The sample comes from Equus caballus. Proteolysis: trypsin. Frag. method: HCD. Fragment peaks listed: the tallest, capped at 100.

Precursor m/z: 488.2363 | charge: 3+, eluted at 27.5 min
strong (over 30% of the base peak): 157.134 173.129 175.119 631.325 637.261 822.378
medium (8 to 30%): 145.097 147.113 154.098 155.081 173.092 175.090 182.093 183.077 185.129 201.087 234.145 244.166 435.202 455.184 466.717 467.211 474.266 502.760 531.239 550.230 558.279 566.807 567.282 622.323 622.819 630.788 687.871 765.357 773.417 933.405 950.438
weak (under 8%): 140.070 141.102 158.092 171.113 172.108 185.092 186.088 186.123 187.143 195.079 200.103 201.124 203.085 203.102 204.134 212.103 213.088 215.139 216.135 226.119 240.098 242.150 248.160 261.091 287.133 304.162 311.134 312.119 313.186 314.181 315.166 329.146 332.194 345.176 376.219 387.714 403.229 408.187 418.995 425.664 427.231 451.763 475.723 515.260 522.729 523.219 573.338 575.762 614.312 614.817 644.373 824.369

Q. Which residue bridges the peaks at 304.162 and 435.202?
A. Spacing 131.040 -> methionine (M), residue mass 131.040.

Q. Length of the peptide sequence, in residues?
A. It has 13 residues.

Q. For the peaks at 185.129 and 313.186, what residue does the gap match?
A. The observed gap, 128.057, agrees with the residue mass of glutamine (Q), 128.059.

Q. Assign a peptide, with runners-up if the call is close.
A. ALQAEQGKSDMER (almost certain)

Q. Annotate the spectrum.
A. a2 = 157.134; y1-NH3 = 158.092; y1 = 175.119; b2 = 185.129; y2-NH3 = 287.133; y2 = 304.162; QAE-H2O internal = 311.134; b3 = 313.186; QGK internal = 314.181; QAE internal = 329.146; y3 = 435.202; y8-H2O^2 = 466.717; y8-NH3^2 = 467.211; y8^2 = 475.723; y9-H2O^2 = 531.239; y4 = 550.230; y10^2 = 575.762; y11-H2O^2 = 630.788; y5 = 637.261; y6 = 765.357; y7 = 822.378; y8-NH3 = 933.405; y8 = 950.438

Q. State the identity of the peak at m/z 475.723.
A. It is y8^2 at m/z 475.723: the last 8 residues (QGKSDMER), charge 2+.

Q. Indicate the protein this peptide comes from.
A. Axonemal dynein light intermediate polypeptide 1 (DNALI1, F7DKP4), residues 178 to 190.

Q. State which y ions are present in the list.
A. y1, y2, y3, y4, y5, y6, y7, y8 and y10.